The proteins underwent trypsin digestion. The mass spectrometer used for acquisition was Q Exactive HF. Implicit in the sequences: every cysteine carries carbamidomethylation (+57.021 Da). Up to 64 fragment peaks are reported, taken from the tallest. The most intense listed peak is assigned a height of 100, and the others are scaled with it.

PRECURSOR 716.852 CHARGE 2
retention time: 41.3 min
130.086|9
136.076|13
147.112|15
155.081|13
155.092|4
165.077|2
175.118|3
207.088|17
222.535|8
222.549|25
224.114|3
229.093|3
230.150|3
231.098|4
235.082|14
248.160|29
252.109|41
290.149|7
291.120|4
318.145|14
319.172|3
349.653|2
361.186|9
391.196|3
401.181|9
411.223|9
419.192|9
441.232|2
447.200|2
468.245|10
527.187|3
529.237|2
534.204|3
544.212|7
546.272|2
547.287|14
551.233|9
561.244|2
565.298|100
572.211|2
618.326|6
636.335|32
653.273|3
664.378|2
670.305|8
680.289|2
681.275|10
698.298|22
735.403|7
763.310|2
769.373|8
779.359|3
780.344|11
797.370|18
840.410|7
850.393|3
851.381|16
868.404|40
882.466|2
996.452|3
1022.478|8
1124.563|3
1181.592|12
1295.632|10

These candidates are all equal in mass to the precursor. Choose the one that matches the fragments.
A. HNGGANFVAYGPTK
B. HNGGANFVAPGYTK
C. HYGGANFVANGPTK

B

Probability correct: 0.99
Explained peaks:
ion	m/z
y5	565.298
b2	252.109
b9	868.404
y6	636.335
y2	248.160
b7	698.298
b8	797.370
b9-17	851.381
y1	147.112
int(PGY)	318.145
y5-18	547.287
b2-17	235.082
imm. Y	136.076
int(PG)	155.081
y12	1181.592
b8-17	780.344
y13	1295.632
b7-17	681.275
y4	468.245
int(PGYT)	419.192
b6	551.233
int(NFV)	361.186
y1-17	130.086
y3	411.223
b11	1022.478
a7	670.305
a8	769.373
y7	735.403
a9	840.410
y6-18	618.326
b3-18	291.120
b6-17	534.204
int(NGG)	229.093
y2-18	230.150
a2	224.114
b9-18	850.393
b8-18	779.359
y11	1124.563
y8	882.466
b7^2+	349.653
b7-18	680.289